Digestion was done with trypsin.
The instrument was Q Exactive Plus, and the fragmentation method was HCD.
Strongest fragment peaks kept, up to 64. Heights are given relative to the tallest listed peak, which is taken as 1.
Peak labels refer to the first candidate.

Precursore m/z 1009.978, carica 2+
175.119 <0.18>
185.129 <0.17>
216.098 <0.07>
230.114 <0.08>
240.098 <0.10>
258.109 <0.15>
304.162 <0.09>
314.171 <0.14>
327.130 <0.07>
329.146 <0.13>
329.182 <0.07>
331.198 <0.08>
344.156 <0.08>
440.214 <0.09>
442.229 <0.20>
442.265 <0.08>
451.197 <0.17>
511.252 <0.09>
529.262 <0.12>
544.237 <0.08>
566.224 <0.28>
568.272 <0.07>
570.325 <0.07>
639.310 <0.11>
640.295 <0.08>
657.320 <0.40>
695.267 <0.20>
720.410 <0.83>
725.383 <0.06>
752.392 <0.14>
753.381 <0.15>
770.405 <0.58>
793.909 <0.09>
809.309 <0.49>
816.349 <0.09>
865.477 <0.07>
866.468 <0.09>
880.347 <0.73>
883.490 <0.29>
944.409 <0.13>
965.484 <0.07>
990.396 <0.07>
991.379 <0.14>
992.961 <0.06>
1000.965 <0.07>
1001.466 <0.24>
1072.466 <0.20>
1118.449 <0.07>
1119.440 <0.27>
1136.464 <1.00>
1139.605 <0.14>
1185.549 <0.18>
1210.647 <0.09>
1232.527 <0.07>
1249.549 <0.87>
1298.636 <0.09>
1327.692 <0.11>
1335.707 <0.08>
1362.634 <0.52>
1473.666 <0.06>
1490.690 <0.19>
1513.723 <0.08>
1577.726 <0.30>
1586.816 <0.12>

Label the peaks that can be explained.
175.12 -> y1, 185.13 -> b2, 216.10 -> QS internal, 230.11 -> EQ-CO internal, 240.10 -> EQ-H2O internal, 258.11 -> EQ internal, 304.16 -> y2, 314.17 -> b3, 329.15 -> AEQ internal, 329.18 -> SQL internal, 344.16 -> QSQ internal, 442.23 -> b4, 442.27 -> SQLL internal, 451.20 -> y3, 511.25 -> b5-H2O, 529.26 -> b5, 566.22 -> y4, 639.31 -> b6-H2O, 640.30 -> b6-NH3, 657.32 -> b6, 695.27 -> y5, 752.39 -> b7-H2O, 753.38 -> b7-NH3, 770.41 -> b7, 809.31 -> y6, 816.35 -> y7-CH4SO, 865.48 -> b8-H2O, 866.47 -> b8-NH3, 880.35 -> y7, 883.49 -> b8, 944.41 -> y8-CH4SO, 990.40 -> y8-H2O, 991.38 -> y8-NH3, 1000.97 -> precursor-H2O++, 1001.47 -> precursor-NH3++, 1072.47 -> y9-CH4SO, 1118.45 -> y9-H2O, 1119.44 -> y9-NH3, 1136.46 -> y9, 1139.61 -> b10, 1185.55 -> y10-CH4SO, 1210.65 -> b11, 1232.53 -> y10-NH3, 1249.55 -> y10, 1298.64 -> y11-CH4SO, 1362.63 -> y11, 1473.67 -> y12-NH3, 1490.69 -> y12, 1513.72 -> y13-CH4SO, 1577.73 -> y13

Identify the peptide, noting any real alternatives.
1. IAEQSQLLQQANEDM[Oxidation]ER - 99%

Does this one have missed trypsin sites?
No.

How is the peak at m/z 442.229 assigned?
The signal at m/z 442.229 is annotated b4: the first 4 residues (IAEQ), charge 1+.